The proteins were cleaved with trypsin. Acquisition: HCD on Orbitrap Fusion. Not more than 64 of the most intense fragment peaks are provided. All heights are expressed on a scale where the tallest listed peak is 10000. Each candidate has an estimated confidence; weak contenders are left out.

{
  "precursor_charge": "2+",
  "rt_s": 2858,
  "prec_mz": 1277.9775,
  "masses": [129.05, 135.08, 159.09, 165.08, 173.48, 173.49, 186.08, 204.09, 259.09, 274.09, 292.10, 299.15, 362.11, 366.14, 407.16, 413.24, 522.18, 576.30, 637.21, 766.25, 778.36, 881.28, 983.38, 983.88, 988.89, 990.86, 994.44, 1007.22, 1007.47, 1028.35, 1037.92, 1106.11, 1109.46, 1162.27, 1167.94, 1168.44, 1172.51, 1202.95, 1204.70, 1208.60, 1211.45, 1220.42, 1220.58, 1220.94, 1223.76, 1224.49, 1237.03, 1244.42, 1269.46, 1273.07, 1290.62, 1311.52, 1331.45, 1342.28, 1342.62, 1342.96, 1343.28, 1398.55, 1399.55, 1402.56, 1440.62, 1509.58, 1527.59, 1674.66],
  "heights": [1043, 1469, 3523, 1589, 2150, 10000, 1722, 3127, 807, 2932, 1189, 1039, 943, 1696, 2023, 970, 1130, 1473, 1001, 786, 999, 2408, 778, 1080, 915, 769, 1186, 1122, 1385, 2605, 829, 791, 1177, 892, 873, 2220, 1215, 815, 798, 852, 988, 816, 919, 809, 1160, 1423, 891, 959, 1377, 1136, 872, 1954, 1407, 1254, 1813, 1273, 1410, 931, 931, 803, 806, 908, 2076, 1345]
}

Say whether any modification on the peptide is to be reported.
No reportable modification.

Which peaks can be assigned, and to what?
{"407.16": "y3 +WSD", "522.18": "y4 +D", "637.21": "y5 +D", "766.25": "y6 +E", "881.28": "y7 +D", "1028.35": "y8 +F", "1244.42": "y10 +SE", "1331.45": "y11 +S", "413.24": "b4", "576.30": "b5 +Y", "778.36": "b7 +SD", "994.44": "b9 +SE", "1109.46": "b10 +D", "1224.49": "b11 +D", "1311.52": "b12 +S", "1398.55": "b13 +S", "1527.59": "b14 +E", "1674.66": "b15 +F", "1509.58": "b14-H2O", "1269.46": "prec-NH3++", "159.09": "imm W", "1399.55": "b13 iso1"}

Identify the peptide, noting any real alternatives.
* IAVEYSDSEDDSSEFDEDDWSD - secure, 99%

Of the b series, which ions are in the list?
b4, b5, b7, b9, b10, b11, b12, b13, b14 and b15.

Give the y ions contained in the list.
y3, y4, y5, y6, y7, y8, y10 and y11.

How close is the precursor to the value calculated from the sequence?
Taking 1277.9724 as the calculated m/z, the error equals +4.0 ppm.